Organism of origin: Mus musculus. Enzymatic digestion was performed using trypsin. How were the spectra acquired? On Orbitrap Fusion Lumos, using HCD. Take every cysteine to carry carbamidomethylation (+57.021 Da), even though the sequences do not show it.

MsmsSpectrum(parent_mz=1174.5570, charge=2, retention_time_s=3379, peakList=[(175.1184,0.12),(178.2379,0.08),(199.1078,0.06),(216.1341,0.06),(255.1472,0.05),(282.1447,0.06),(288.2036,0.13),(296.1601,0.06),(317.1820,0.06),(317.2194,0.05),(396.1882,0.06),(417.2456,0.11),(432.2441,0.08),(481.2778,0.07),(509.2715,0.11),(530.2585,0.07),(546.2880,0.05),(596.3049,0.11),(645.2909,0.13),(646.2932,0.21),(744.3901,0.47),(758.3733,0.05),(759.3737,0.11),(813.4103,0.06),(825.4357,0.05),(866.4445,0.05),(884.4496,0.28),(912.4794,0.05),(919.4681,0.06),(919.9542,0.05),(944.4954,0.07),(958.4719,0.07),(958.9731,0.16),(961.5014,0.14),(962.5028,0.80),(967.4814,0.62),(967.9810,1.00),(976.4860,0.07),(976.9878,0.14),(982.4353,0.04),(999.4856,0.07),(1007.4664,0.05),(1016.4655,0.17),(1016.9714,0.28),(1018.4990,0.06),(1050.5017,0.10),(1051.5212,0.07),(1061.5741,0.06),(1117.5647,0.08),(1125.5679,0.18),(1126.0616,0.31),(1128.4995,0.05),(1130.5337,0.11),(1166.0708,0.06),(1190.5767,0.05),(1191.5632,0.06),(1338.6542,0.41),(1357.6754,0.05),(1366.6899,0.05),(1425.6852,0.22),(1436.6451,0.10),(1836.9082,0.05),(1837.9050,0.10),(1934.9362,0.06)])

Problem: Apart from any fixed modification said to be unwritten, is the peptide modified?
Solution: The answer is yes: phosphorylation on S15.

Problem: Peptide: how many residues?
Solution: Length: 21 residues.

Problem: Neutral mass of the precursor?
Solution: Result 2347.099 Da; calc: (m/z − 1.00728) × 2.

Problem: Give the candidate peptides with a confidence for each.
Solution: SKTPPSNLSPIEDAS(+79.97)PTEELR
Confidence: firm

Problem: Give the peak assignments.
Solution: 175.12 (y1), 199.11 (b2-NH3), 216.13 (b2), 282.14 (internal PPS), 288.20 (y2), 296.16 (internal TPP), 317.18 (b3), 396.19 (internal PPSN), 417.25 (y3), 509.27 (internal PPSNL), 546.29 (y4), 596.30 (internal PPSNLS), 744.39 (y6), 813.41 (y7-H3PO4), 884.45 (y8-H3PO4), 912.48 (b9), 967.48 (y18-H3PO4²⁺), 967.98 (y18-H3PO4²⁺ 13C), 982.44 (y8), 999.49 (y9-H3PO4), 1007.47 (y18-H2O²⁺), 1016.47 (y18²⁺), 1016.97 (y18²⁺ 13C), 1125.57 (precursor-H3PO4²⁺), 1126.06 (precursor-H3PO4²⁺ 13C), 1338.65 (y12-H3PO4), 1366.69 (b13), 1425.69 (y13-H3PO4), 1436.65 (y12), 1836.91 (y17-H3PO4), 1837.91 (y17-H3PO4 13C)

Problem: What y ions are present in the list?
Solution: y1, y2, y3, y4, y6, y8, y12 and y18.

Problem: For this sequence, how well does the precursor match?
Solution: The computed m/z is 1174.5545; the error is therefore +2.1 ppm.